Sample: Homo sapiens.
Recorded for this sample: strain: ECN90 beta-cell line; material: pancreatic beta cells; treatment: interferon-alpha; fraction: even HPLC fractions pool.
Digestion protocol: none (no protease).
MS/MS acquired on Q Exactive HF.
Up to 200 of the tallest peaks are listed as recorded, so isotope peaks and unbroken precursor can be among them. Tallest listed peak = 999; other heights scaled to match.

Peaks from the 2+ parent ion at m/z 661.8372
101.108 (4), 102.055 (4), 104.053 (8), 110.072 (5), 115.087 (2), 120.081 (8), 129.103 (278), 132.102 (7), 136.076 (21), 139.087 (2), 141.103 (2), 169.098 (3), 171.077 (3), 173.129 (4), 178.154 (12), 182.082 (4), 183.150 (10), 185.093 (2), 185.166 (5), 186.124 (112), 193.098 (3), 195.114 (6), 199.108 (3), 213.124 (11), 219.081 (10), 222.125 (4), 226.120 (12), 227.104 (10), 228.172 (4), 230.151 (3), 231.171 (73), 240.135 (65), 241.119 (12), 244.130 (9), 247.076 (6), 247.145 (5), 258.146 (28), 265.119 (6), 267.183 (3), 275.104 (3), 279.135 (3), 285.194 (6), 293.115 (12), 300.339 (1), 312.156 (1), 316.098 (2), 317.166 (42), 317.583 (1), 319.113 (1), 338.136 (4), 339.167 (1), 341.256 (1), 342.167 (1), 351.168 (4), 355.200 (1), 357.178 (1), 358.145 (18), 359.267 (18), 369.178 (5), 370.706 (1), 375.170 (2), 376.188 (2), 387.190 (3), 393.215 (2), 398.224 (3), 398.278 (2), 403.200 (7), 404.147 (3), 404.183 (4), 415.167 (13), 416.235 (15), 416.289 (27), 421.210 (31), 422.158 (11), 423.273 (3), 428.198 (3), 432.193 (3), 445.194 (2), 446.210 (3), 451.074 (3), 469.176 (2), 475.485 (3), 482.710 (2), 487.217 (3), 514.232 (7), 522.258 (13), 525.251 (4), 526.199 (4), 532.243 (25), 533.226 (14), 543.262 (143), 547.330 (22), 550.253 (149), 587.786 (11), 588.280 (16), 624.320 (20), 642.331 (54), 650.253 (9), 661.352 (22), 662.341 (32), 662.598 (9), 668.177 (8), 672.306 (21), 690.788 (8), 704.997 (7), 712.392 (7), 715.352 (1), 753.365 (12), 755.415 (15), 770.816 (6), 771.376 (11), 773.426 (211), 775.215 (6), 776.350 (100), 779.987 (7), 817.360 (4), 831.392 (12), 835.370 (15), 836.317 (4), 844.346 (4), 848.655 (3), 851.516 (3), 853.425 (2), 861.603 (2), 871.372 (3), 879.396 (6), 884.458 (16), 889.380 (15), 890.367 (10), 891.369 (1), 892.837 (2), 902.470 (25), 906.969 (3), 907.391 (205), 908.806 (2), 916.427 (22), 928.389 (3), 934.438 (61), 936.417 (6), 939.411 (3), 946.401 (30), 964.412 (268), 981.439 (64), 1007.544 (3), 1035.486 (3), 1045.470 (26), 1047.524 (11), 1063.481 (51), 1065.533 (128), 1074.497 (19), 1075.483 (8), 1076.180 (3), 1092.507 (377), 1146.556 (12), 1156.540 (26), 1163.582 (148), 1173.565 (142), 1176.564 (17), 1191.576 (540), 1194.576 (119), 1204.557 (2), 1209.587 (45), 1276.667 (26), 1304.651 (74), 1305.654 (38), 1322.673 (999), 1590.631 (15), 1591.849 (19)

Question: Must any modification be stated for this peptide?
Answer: No, none to report.

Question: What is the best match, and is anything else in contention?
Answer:
  KEYEPEMGKVI | firm

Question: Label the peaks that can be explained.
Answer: 132.102: y1 +I, 231.171: y2 +V, 359.267: y3 +K, 416.289: y4 +G, 547.330: y5 +M, 773.426: y7 +PE, 902.470: y8 +E, 1065.533: y9 +Y, 1194.576: y10 +E, 258.146: b2 +KE, 421.210: b3 +Y, 550.253: b4 +E, 776.350: b6 +PE, 907.391: b7 +M, 964.412: b8 +G, 482.710: b8 2+, 1092.507: b9 +K, 1191.576: b10 +V, 341.256: y3-H2O, 398.278: y4-H2O, 755.415: y7-H2O, 884.458: y8-H2O, 1047.524: y9-H2O, 1176.564: y10-H2O, 240.135: b2-H2O, 241.119: b2-NH3, 403.200: b3-H2O, 404.183: b3-NH3, 532.243: b4-H2O, 533.226: b4-NH3, 889.380: b7-H2O, 890.367: b7-NH3, 445.194: b7-H2O 2+, 946.401: b8-H2O, 1074.497: b9-H2O, 1075.483: b9-NH3, 1173.565: b10-H2O, 101.108: a1, 230.151: a2, 393.215: a3, 522.258: a4, 879.396: a7, 936.417: a8, 1163.582: a10, 1322.673: precursor, 186.124: internal GK, 199.108: internal EP-CO, 227.104: internal EP, 228.172: internal KV, 265.119: internal EY-CO, 275.104: internal EY-H2O, 285.194: internal GKV, 293.115: internal EY, 317.166: internal MGK, 358.145: internal PEM, 404.147: internal EYE-H2O, 415.167: internal PEMG, 416.235: internal MGKV, 422.158: internal EYE, 446.210: internal EMGK, 543.262: internal PEMGK, 642.331: internal PEMGKV, 102.055: imm. E, 104.053: imm. M, 136.076: imm. Y, 891.369: b7-NH3 iso1

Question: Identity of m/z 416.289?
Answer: m/z 416.289 represents y4, namely the last 4 residues (GKVI), charge 1+.

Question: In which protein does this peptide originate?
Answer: Sarcoplasmic/endoplasmic reticulum calcium ATPase 3 (ATP2A3, Q93084), residues 120 to 130.

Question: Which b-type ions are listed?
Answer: b2, b3, b4, b6, b7, b8, b9 and b10.

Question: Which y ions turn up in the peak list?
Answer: y1, y2, y3, y4, y5, y7, y8, y9 and y10.